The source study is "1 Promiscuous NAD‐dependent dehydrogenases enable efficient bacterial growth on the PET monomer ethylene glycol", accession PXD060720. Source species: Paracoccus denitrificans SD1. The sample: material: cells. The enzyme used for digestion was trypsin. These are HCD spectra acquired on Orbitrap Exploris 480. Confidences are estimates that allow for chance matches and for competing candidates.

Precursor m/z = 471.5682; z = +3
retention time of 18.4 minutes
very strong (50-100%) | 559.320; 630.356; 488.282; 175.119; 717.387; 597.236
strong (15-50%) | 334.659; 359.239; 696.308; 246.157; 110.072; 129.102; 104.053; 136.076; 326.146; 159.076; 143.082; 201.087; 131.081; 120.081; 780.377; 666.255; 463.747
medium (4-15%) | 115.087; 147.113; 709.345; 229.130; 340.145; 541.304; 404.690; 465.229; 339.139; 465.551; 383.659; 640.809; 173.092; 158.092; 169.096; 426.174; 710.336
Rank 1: GGSHSGNVSAAELAR
Assignment confidence: secure
Runners-up: none
Modified residues: none
Molecular formula: C56H93N21O22
Calculated mass: 1411.6804 Da
Error: +1.7 ppm
Matched intensity: 72%
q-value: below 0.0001
Source protein: Phosphonate metabolism protein PhnM (Pden_4421, A1BAE1)
Precursor neutral mass: 1411.683 Da
Order not fixed by the main ion series: G1-H4, G6-N7
Interpreted peaks:
175.12: y1+ +R
246.16: y2+ +A
359.24: y3+ +L
488.28: y4+ +E
559.32: y5+ +A
630.36: y6+ +A
717.39: y7+ +S
339.14: b4+
426.17: b5+ +S
597.24: b7+ +GN
696.31: b8+ +V
158.09: y1-NH3+
229.13: y2-NH3+
541.30: y5-H2O+
340.15: b8-NH3++
383.66: b9-NH3++
115.09: int. AA-CO
131.08: int. SA-CO
143.08: int. AA
159.08: int. SA
173.09: int. AE-CO
201.09: int. AE
110.07: immonium H